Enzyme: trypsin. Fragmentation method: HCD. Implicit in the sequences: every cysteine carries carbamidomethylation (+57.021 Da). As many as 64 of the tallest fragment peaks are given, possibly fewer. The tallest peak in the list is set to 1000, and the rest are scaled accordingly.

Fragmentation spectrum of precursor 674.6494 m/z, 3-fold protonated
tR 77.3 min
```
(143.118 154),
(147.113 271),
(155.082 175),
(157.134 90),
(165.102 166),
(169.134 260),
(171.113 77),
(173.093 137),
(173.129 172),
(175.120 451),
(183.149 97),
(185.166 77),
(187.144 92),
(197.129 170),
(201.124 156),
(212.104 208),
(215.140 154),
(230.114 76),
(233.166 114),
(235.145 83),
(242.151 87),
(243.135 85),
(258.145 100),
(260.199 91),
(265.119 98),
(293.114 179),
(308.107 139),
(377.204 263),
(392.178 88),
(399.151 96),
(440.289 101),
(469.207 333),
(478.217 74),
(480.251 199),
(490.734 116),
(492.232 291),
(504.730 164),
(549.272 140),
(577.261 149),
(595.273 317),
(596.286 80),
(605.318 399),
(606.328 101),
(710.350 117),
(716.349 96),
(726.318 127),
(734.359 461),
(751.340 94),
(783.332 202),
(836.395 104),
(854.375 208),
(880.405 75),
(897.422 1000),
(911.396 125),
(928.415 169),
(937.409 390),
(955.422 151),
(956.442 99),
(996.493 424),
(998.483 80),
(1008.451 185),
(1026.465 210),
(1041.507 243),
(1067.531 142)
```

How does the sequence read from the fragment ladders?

At charge 3+, a precursor m/z of 674.6494 gives a neutral mass of 2020.926 Da.

y series read C-terminus first; origin at water plus a proton (19.018):
y1 147.113: +128.095 = K
y3 377.204: +230.091 = a gap consistent with E + T, or M + V
y4 492.232: +115.028 = D
y5 605.318: +113.086 = L/I
y6 734.359: +129.041 = E
y7 897.422: +163.063 = Y
y8 996.493: +99.071 = V
y9 1067.531: +71.038 = A
How far from the last y ion to MH+? 954.40 = a gap that this step does not resolve

b series, N-terminal end first, starting from the mass of a proton (1.007):
b2 197.129: +196.122 = a gap consistent with P + V
b ion 480.251: +283.122 = a gap consistent with P + W
b ion 595.273: +115.022 = D
b ion 726.318: +131.045 = M
b ion 783.332: +57.014 = G
b ion 854.375: +71.043 = A
b ion 955.422: +101.047 = T
b ion 1026.465: +71.043 = A

Sequence with mass gaps: (196.122 Da)(283.122 Da)DMGATAVYELD(230.091 Da)K. L = Leu or Ile.

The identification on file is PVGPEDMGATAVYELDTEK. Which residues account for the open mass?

196.122 Da is PV, whose residues add up to 196.121.
283.122 Da is GPE, whose residues add up to 283.117.
230.091 Da is TE, whose residues add up to 230.090.
Total: 2020.930 Da calculated, 2020.926 Da from the precursor.

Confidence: 0.99
Peaks accounted for: int AV-CO at 143.12 | y1 at 147.11 | int GP at 155.08 | a2 at 169.13 | int AV at 171.11 | int AT at 173.09 | b2 at 197.13 | int GAT-H2O at 212.10 | int EL-CO at 215.14 | int GAT at 230.11 | int EL at 243.14 | y2-H2O at 258.15 | int YE-CO at 265.12 | int YE at 293.11 | y3 at 377.20 | int GPED at 399.15 | b5 at 480.25 | y4 at 492.23 | b6-H2O at 577.26 | b6 at 595.27 | y5 at 605.32 | y6-H2O at 716.35 | b7 at 726.32 | y6 at 734.36 | b8 at 783.33 | b9 at 854.38 | y7-NH3 at 880.41 | y7 at 897.42 | b10-H2O at 937.41 | b10 at 955.42 | y8 at 996.49 | b11-H2O at 1008.45 | b11 at 1026.47 | y9 at 1067.53